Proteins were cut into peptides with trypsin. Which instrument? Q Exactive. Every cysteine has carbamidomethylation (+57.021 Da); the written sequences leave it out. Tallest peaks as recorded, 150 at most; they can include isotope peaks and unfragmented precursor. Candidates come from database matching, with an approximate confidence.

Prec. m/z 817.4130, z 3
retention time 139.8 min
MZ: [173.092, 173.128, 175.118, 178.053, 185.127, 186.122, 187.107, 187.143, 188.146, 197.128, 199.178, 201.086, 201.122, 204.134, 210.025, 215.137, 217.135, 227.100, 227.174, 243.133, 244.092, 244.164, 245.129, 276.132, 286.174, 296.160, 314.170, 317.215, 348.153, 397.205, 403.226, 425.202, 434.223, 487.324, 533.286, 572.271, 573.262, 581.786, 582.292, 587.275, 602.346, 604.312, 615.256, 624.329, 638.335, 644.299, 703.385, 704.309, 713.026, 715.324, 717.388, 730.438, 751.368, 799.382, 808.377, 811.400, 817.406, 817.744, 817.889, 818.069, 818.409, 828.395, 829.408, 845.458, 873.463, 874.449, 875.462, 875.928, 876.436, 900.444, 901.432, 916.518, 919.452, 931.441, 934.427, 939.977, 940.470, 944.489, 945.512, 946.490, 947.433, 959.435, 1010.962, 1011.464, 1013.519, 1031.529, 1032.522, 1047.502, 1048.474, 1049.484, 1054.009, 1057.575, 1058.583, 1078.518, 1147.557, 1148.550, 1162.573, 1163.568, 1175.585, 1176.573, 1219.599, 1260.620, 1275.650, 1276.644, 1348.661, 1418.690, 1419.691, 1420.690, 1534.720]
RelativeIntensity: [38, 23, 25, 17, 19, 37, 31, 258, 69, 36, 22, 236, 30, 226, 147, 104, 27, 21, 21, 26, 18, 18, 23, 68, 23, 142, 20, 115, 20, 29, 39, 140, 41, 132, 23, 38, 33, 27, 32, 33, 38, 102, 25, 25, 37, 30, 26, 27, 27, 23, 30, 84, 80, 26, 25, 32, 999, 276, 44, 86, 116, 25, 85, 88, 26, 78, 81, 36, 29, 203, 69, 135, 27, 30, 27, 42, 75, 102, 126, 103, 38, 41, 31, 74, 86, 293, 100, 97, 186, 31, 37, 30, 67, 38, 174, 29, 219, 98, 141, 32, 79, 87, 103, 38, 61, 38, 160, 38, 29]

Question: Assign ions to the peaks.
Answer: 204.134 is y2 +GK; 317.215 is y3 +I; 487.324 is y5 +GI; 244.164 is y5++; 602.346 is y6 +D; 730.438 is y7 +K; 845.458 is y8 +D; 916.518 is y9 +A; 1031.529 is y10 +D; 1162.573 is y11 +M; 581.786 is y11++; 1275.650 is y12 +L; 638.335 is y12++; 875.928 is y16++; 939.977 is y17++ +K; 1013.519 is y18++ +F; 296.160 is b3 +[Gln->pyro-Glu]-QIA; 425.202 is b4 +E; 572.271 is b5 +F; 829.408 is b7 +KE; 900.444 is b8 +A; 1047.502 is b9 +F; 1175.585 is b10 +Q; 1419.691 is b12 +LM; 1534.720 is b13 +D; 1010.962 is b18++; 186.122 is y2-H2O; 187.107 is y2-NH3; 197.128 is a2; 397.205 is a4; 811.400 is precursor-H2O+++; 817.406 is precursor+++; 173.092 is internal AE-CO; 185.127 is internal IA; 199.178 is internal II-CO; 201.086 is internal AE; 217.135 is internal LM-CO; 227.174 is internal II; 245.129 is internal LM; 276.132 is internal FQ; 314.170 is internal IAE; 348.153 is internal AEF; 582.292 is y11++ isotope; 817.744 is precursor+++ isotope; 876.436 is y16++ isotope; 1163.568 is y11 isotope; 1276.644 is y12 isotope; 1420.690 is b12 isotope

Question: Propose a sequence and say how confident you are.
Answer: [Gln->pyro-Glu]-QIAEFKEAFQLMDADKDGIIGK 0.99

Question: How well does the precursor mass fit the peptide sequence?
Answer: Expected m/z 817.4139; deviation -1.1 ppm.

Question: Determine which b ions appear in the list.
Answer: b3, b4, b5, b7, b8, b9, b10, b12, b13 and b18.

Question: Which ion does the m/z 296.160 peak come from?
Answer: Peak at m/z 296.160, assigned b3: the first 3 residues (QIA), charge 1+.